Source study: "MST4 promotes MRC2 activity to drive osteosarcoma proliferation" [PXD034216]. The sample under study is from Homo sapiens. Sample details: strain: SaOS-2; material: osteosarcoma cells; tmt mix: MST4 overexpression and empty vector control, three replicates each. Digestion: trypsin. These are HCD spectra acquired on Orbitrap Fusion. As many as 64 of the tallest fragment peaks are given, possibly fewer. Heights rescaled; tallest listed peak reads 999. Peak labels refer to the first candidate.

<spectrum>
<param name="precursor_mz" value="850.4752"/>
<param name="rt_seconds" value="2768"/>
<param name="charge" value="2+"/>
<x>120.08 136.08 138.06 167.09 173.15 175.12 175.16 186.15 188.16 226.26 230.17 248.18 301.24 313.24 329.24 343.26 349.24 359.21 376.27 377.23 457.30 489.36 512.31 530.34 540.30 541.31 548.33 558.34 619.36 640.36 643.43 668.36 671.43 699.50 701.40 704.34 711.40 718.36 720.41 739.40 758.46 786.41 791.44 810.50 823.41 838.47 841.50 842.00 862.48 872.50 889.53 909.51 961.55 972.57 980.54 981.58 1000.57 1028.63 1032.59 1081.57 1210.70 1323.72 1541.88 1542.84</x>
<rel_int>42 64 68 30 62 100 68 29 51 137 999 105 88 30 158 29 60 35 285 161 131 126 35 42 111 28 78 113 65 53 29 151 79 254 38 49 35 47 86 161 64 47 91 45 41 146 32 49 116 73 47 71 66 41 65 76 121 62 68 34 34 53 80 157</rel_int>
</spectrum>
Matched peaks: {"548.33": "y3 +GK(tmt)D", "619.36": "y4 +A", "720.41": "y5 +T", "791.44": "y6 +A", "862.48": "y7 +A", "961.55": "y8 +V", "1032.59": "y9 +A", "1323.72": "y11 +YQ", "377.23": "b1 +(tmt)-F", "540.30": "b2 +Y", "668.36": "b3 +Q", "739.40": "b4 +A", "838.47": "b5 +V", "909.51": "b6 +A", "980.54": "b7 +A", "349.24": "a1", "512.31": "a2", "640.36": "a3", "711.40": "a4", "120.08": "F immonium", "136.08": "Y immonium", "230.17": "cleaved tag"}
Call: (tmt)-FYQAVAATAGK(tmt)D
Reliability: 0.99
Next best: -
PTMs: a TMT 6/10/11-plex tag on the N-terminus and a TMT 6/10/11-plex tag on K11 | Precursor mass error: +0.7 ppm | Matched intensity: 46% | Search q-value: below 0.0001 | Protein: Uncharacterized protein C14orf119 (C14orf119, Q9NWQ9) | Protein's organism: Homo sapiens | Precursor neutral mass: 1698.936 Da